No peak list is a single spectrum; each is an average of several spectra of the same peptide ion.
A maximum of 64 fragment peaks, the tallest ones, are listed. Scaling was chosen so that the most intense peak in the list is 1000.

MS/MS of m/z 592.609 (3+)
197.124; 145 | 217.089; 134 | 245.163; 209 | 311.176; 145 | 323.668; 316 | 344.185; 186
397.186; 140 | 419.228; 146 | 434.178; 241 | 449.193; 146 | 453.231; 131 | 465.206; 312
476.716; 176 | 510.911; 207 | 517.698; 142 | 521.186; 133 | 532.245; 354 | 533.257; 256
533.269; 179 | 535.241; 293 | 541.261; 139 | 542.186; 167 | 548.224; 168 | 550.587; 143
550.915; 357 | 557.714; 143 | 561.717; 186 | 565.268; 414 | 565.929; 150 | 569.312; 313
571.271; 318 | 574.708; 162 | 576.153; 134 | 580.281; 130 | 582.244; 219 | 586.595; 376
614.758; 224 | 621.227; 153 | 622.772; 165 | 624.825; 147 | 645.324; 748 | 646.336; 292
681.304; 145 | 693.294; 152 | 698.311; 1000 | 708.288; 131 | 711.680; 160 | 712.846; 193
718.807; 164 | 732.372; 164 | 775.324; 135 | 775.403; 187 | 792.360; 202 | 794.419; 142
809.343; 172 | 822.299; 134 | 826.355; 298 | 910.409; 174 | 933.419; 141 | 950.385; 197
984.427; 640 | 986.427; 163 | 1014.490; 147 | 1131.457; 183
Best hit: REM[+15.9949]VIM[+15.9949]GTQYAGEMK 99%
Chemical formula: C73H122N20O25S3; Calculated mass: 1774.8052 Da; From protein: Phosphoenolpyruvate carboxykinase (ATP) (Q9SLZ0); Position in protein: 314-328
Fragment ions:
  217.089 b_3++
  532.245 b_4
  533.257 b_4 13C
  535.241 y_5
  557.714 y_10-NH3++
  571.271 precursor-CH4SO+++
  586.595 precursor-H2O+++
  622.772 y_11++
  645.324 b_5
  646.336 b_5 13C
  698.311 y_6
  775.324 b_6-NH3
  792.360 b_6
  809.343 y_7-NH3
  826.355 y_7
  984.427 y_9
  1014.490 b_9-CH4SO
  1131.457 y_10

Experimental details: The biological material was derived from Zea mays. The method of fragmentation was CID.